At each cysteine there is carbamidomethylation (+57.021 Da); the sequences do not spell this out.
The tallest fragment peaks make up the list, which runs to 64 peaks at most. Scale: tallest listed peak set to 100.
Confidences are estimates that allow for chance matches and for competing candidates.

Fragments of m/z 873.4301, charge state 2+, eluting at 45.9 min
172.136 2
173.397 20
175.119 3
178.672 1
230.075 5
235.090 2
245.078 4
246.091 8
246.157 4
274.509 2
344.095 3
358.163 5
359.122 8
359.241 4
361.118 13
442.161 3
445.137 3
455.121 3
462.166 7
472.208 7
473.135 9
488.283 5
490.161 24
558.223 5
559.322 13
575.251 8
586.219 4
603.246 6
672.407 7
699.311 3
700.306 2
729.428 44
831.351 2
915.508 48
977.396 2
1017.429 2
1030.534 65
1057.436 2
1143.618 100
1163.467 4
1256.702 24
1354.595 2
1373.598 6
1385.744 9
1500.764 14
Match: MNDEILDWGIAELAR (0.99)
Chemical formula: C76H120N20O25S
Theoretical neutral mass: 1744.8454 Da
Source protein: Glutamyl-tRNA(Gln) amidotransferase subunit A (gatA1, A0A0D8FW34)
Location: 1-15
Neutral mass: 1744.846 Da
Residues whose order the peaks leave open: M1-N2
Peak assignments: y1 = 175.119 | int ND = 230.075 | int DE = 245.078 | b2 = 246.091 | y2 = 246.157 | b3-NH3 = 344.095 | int DEI = 358.163 | int NDE = 359.122 | y3 = 359.241 | b3 = 361.118 | a4 = 462.166 | int NDEI = 472.208 | b4-NH3 = 473.135 | y4 = 488.283 | b4 = 490.161 | y5 = 559.322 | a5 = 575.251 | b5-NH3 = 586.219 | b5 = 603.246 | y6 = 672.407 | y7 = 729.428 | b7 = 831.351 | y8 = 915.508 | b8 = 1017.429 | y9 = 1030.534 | b9-NH3 = 1057.436 | y10 = 1143.618 | y11 = 1256.702 | y12 = 1385.744 | y13 = 1500.764

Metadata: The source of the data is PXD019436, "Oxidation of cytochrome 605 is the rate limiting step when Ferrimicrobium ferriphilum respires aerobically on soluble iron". Sample from Ferrimicrobium acidiphilum DSM 19497. Sample conditions: run type: fraction series; strain: DSM 19497; material: cells; fraction: basic reverse phase fraction 10. Digestion of the proteins employed trypsin. Fragmentation by HCD; spectra measured on Orbitrap Fusion.